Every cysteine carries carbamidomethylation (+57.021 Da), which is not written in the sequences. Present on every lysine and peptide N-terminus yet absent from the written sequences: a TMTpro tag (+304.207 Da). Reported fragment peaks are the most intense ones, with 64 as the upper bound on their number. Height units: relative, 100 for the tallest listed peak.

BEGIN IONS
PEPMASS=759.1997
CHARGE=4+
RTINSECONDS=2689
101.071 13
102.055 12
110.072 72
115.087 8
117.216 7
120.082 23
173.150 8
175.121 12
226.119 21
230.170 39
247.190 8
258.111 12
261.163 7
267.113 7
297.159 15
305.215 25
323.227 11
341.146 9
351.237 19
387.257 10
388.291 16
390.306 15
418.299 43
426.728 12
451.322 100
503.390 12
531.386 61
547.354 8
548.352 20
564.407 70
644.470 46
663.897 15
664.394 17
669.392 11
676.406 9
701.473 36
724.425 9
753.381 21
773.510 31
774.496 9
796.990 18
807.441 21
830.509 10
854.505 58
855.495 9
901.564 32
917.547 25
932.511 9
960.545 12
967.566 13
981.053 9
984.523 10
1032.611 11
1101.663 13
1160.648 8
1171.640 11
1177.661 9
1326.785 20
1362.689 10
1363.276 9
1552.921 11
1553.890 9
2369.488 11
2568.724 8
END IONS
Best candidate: LILEQMQKDPQALSEHLK
Confidence: 99%
PTMs: only the fixed ones
Monoisotopic mass: 3032.7514 Da
Share of listed intensity explained: 68%
Protein match: Stress-induced-phosphoprotein 1 (Stip1, Q60864)
Taxon: Mus musculus
Precursor neutral mass: 3032.770 Da
Marked peaks:
| m/z | ion |
|---|---|
| 101.071 | imm. Q |
| 102.055 | imm. E |
| 110.072 | imm. H |
| 226.119 | int(PQ) |
| 258.111 | int(EQ) |
| 297.159 | int(PQA) |
| 305.215 | intact tag |
| 341.146 | int(DPQ) |
| 351.237 | y3++ |
| 390.306 | a1+ |
| 418.299 | b1+ |
| 451.322 | y1+ |
| 503.390 | a2+ |
| 531.386 | b2+ |
| 564.407 | y2+ |
| 644.470 | b3+ |
| 663.897 | y9++ |
| 664.394 | y9++ isotope |
| 701.473 | y3+ |
| 773.510 | b4+ |
| 796.990 | b8++ |
| 807.441 | int(MQKD) |
| 830.509 | y4+ |
| 854.505 | b9++ |
| 901.564 | b5+ |
| 917.547 | y5+ |
| 1032.611 | b6+ |
| 1101.663 | y7+ |
| 1326.785 | y9+ |

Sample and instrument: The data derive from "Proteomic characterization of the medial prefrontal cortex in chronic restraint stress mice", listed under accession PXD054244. Organism of origin: Mus musculus. Sample conditions: material: medial prefrontal cortex. Digested with trypsin. The instrument used was Orbitrap Fusion Lumos.